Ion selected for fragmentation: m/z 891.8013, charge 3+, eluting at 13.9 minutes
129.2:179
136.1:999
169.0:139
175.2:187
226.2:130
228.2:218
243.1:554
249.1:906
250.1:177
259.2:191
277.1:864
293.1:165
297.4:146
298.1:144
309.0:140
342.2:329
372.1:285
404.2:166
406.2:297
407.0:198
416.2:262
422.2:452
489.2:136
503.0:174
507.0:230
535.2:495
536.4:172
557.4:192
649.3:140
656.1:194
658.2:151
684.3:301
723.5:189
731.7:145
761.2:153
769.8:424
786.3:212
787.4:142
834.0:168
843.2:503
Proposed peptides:
#1 LYEEINQVFGNGPVTPEKIEQLR (confidence 0.99)
Molecular formula: C120H189N31O38
Calculated mass: 2672.3810 Da
Intensity explained: 55%
Bond coverage: 12 of 22
Observed mass: 2672.382 Da
Explained peaks: imm(Y) = 136.1, a2 = 249.1, b2 = 277.1, y15 2+ = 843.2, b4 = 535.2, y14 2+ = 769.8, y12 2+ = 684.3, b3 = 406.2, y3 = 416.2, y8 2+ = 507.0, y6 = 786.3, y9 2+ = 557.4, y1 = 175.2, b4 13C = 536.4, y5 = 658.2

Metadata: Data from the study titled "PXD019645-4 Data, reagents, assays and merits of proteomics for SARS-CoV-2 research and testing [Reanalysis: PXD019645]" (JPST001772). The digestion used trypsin. Source instrument: Orbitrap Fusion Lumos. Fragments were measured at unit resolution, so match them within 0.5 m/z.